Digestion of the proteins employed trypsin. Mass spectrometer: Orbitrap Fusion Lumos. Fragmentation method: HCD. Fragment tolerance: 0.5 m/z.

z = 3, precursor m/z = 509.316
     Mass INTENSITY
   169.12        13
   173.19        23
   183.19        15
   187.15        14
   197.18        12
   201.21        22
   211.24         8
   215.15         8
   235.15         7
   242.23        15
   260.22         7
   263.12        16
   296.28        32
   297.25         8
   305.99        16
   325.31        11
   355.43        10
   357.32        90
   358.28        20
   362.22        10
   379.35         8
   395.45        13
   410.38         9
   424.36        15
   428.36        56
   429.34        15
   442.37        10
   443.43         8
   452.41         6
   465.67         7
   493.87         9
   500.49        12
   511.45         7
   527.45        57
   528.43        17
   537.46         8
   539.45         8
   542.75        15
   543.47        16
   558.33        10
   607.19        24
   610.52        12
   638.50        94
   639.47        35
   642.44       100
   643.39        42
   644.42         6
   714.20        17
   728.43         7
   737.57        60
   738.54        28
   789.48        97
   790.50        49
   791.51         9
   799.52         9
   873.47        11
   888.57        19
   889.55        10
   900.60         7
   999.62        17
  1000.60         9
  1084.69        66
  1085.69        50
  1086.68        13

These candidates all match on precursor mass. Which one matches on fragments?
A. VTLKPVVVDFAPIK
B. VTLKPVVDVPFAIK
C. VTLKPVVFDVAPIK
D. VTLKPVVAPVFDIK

Which one? C, VTLKPVVFDVAPIK.

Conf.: very strong, 99%
Fragment annotation:
260.22	y2
357.32	y3
428.36	y4
527.45	y5
642.44	y6
789.48	y7
395.45	y7++
888.57	y8
1084.69	y10
542.75	y10++
607.19	y11++
714.20	y13++
201.21	b2
442.37	b4
539.45	b5
638.50	b6
737.57	b7
999.62	b9
500.49	b9++
242.23	y2-H2O
410.38	y4-H2O
183.19	b2-H2O
296.28	b3-H2O
424.36	b4-H2O
173.19	a2
511.45	a5
610.52	a6
358.28	y3 isotope
429.34	y4 isotope
528.43	y5 isotope
639.47	b6 isotope
643.39	y6 isotope
738.54	b7 isotope
790.50	y7 isotope
889.55	y8 isotope
1000.60	b9 isotope
1085.69	y10 isotope